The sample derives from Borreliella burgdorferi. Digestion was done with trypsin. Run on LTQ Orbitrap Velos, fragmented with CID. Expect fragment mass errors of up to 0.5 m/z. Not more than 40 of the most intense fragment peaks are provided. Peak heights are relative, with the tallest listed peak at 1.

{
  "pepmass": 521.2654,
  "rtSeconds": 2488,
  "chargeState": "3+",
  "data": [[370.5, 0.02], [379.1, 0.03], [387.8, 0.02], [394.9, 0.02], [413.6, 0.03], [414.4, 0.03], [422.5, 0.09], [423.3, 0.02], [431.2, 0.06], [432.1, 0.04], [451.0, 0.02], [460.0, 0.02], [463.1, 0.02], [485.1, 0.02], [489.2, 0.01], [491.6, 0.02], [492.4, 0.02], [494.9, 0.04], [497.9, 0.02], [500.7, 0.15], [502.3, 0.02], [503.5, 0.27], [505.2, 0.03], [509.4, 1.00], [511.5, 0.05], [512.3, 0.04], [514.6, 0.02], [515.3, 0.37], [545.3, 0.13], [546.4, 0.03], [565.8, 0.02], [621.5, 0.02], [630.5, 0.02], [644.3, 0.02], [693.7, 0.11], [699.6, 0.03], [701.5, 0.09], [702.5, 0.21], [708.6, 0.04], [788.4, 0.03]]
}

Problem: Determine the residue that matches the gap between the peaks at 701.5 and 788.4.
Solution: The spacing comes out at 86.9. That corresponds to serine (S), residue mass 87.0.

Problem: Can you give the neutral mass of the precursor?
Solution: Neutral mass: 1560.774 Da; formula: (m/z − 1.00728) × 3.

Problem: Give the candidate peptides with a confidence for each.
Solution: GTSDKNNGSGVLEGVK
Probability correct: 99%

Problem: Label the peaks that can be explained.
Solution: 545.3 [y_5] | 701.5 [y_7] | 788.4 [y_8] | 702.5 [y_14^2] | 387.8 [b_8^2] | 431.2 [b_9^2] | 509.4 [b_11^2] | 500.7 [b_11-18^2 or b_11-17^2] | 693.7 [y_14-18^2 or y_14-17^2] | 515.3 [precursor-18^3] | 546.4 [y_5 isotope]

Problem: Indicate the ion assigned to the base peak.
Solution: m/z 509.4 is identified as b_11^2, representing the first 11 residues (GTSDKNNGSGV), charge 2+.

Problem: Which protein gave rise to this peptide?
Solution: Outer surface protein A (ospA, Q09087), residues 65 to 80 (other genes whose proteins hold it: 16).